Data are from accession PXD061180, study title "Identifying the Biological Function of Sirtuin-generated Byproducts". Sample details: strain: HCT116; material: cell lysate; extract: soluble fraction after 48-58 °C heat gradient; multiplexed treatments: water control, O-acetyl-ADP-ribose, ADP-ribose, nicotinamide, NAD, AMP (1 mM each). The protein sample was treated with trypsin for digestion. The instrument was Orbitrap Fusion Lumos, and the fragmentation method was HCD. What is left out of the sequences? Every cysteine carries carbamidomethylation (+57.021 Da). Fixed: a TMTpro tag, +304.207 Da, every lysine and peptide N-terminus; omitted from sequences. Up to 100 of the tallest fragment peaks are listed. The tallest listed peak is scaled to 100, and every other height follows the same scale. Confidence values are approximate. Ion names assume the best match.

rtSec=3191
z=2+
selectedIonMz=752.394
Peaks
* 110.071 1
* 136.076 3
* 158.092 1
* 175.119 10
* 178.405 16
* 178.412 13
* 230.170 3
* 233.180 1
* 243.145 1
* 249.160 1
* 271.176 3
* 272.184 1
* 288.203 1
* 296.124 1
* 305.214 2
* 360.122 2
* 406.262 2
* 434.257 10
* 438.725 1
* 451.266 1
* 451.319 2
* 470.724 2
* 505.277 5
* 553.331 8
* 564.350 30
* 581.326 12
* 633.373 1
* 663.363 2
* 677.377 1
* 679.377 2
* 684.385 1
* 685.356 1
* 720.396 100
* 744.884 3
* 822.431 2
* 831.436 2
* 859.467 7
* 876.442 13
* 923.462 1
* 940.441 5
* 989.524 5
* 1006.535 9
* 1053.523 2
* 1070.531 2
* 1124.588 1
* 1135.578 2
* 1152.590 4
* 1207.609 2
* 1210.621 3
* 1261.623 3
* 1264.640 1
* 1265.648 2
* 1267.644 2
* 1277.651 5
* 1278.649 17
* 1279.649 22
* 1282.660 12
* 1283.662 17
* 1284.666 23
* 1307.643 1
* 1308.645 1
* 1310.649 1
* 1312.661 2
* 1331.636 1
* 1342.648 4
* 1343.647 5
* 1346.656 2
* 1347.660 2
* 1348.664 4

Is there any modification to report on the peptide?
Affirmative: oxidation on M4.

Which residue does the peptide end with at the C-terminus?
Arginine (R)

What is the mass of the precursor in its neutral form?
Taking the proton mass 1.00728 off the m/z and then multiplying by 2 gives 1502.773 Da.

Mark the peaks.
175.119,y1 +R
288.203,y2 +I
451.266,y3 +Y
564.350,y4 +L
679.377,y5 +D
923.462,y7 +PM[Oxidation]
1070.531,y8 +F
434.257,b1 +E
581.326,b2 +F
940.441,b5 +PM[Oxidation]D
1053.523,b6 +L
158.092,y1-NH3
271.176,y2-NH3
859.467,y7-CH4SO
1006.535,y8-CH4SO
876.442,b5-CH4SO
989.524,b6-CH4SO
1152.590,b7-CH4SO
406.262,a1
553.331,a2
720.396,precursor-CH4SO(2+)
360.122,int. PM[Oxidation]D
136.076,immonium Y
305.214,whole tag

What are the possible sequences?
EFPM[Oxidation]DLYIR
Conf.: firm, 99%

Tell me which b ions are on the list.
b1, b2, b5 and b6.

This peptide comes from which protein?
Armadillo-like helical domain-containing protein 3 (ARMH3, Q5T2E6), residues 462 to 470.

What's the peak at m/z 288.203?
m/z 288.203 = y2; the last 2 residues (IR), charge 1+.